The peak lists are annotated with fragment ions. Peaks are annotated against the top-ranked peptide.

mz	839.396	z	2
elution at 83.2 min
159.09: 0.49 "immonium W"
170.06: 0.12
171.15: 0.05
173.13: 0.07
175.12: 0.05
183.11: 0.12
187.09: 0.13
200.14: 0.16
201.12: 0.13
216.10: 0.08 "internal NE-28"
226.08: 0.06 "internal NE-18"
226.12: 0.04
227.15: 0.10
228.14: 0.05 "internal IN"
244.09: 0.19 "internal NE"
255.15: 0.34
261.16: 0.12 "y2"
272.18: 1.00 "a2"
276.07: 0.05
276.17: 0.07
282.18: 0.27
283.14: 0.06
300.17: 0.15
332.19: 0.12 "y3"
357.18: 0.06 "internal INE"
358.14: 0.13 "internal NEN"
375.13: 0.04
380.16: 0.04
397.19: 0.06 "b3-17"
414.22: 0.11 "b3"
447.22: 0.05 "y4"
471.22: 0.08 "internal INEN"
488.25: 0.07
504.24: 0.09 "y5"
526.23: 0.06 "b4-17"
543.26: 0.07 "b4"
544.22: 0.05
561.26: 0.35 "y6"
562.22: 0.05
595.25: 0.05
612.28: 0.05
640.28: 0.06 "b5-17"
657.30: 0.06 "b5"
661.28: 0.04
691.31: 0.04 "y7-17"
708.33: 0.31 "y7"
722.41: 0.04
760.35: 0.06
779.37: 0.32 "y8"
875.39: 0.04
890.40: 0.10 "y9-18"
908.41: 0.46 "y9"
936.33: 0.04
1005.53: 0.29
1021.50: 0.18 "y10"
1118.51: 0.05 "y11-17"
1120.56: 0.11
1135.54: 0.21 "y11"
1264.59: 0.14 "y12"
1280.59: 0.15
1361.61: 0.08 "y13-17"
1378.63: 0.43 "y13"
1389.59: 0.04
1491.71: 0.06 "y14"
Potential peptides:
  WINENIEAFGGDANK [near certain, 99%]
Modified residues: none
Formula: C74H108N20O25
Calculated mass: 1676.7794 Da
Matched intensity: 65%
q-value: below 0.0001
Species: Bombyx mori

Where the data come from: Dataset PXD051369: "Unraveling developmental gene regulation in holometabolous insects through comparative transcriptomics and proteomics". Sampled organism(s): Bombyx mori. enzyme=trypsin. These are HCD spectra acquired on Orbitrap Exploris 480.